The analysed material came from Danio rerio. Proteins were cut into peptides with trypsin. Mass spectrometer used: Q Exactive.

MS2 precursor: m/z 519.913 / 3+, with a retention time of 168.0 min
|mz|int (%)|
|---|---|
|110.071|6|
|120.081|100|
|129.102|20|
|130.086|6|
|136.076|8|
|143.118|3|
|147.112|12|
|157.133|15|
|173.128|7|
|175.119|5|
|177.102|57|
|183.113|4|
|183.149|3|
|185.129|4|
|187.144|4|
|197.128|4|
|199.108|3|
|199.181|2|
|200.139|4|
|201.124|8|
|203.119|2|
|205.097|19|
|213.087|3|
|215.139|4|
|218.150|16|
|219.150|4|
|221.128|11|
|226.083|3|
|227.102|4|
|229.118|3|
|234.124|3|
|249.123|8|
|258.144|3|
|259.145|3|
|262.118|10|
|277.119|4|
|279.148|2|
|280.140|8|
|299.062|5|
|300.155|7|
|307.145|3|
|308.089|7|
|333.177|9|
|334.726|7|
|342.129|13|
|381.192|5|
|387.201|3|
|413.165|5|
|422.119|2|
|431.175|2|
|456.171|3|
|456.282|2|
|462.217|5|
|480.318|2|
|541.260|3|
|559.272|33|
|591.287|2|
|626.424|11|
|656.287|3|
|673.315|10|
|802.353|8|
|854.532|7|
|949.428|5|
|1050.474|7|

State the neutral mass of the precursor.
A neutral mass of 1556.717 Da follows from (m/z − 1.00728) × 3.

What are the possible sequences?
1. GFGFVTFENPEDAK (almost certain, 99%)

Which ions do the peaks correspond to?
- 120.08: imm. F
- 129.10: y1-H2O
- 130.09: y1-NH3
- 147.11: y1
- 177.10: a2
- 199.11: int(PE-CO)
- 200.14: y2-H2O
- 201.12: y2-NH3
- 205.10: b2
- 218.15: y2
- 221.13: int(TF-CO)
- 227.10: int(PE)
- 234.12: a3
- 249.12: int(TF)
- 262.12: b3
- 277.12: int(FE)
- 280.14: y5++
- 333.18: y3
- 342.13: int(PED)
- 413.17: int(PEDA)
- 456.17: int(NPED)
- 462.22: y4
- 541.26: y5-H2O
- 559.27: y5
- 591.29: b6-H2O
- 656.29: y6-NH3
- 673.32: y6
- 802.35: y7
- 949.43: y8
- 1050.47: y9

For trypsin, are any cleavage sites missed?
None.